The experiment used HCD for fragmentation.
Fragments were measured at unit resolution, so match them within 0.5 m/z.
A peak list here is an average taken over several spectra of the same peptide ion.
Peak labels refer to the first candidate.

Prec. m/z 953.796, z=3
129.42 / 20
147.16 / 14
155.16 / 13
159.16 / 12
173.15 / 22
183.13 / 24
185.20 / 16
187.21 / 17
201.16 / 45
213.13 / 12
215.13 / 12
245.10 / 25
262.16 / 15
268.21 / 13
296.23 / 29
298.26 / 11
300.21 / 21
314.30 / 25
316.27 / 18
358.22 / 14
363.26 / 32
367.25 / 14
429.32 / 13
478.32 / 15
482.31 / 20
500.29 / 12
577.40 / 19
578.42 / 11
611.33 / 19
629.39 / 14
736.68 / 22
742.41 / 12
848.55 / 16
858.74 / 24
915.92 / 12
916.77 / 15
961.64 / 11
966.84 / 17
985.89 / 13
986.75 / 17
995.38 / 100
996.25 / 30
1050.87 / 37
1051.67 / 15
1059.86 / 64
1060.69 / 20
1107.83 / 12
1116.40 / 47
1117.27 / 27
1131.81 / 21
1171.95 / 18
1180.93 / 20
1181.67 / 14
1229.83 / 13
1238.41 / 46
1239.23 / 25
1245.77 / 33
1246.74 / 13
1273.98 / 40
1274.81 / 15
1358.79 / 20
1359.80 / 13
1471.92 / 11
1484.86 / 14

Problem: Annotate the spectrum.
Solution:
y1	147.16
a2	173.15
b2-H2O	183.13
b2	201.16
y2	262.16
b3-H2O	296.23
b3	314.30
y3	363.26
b4-H2O	367.25
y4	478.32
b5-H2O	482.31
b5	500.29
y5	577.40
b6-H2O or y16+++	611.33
b6	629.39
y13++	736.68
b7 or b14-H2O++	742.41
y7	848.55
y15++	858.74
y16++	915.92
y8	961.64
y17++	966.84
y18++	995.38
y19-H2O++	1050.87
y19++	1059.86
y20++	1116.40
y10	1131.81
y21++	1180.93
y22++	1238.41
y11	1245.77
y11 iso1	1246.74
y23++	1273.98
y12	1358.79
y12 iso1	1359.80
y13	1471.92

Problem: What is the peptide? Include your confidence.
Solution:
#1 EALADELEGTDEDIINGIIRDVDTDK [0.99]

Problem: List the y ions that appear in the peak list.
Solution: y1, y2, y3, y4, y5, y7, y8, y10, y11, y12, y13, y15, y16, y17, y18, y19, y20, y21, y22 and y23.

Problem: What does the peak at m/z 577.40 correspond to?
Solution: The signal at m/z 577.40 corresponds to y5, namely the last 5 residues (VDTDK), charge 1+.

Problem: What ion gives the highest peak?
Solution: For m/z 995.38, the assignment is y18++: the last 18 residues (GTDEDIINGIIRDVDTDK), charge 2+.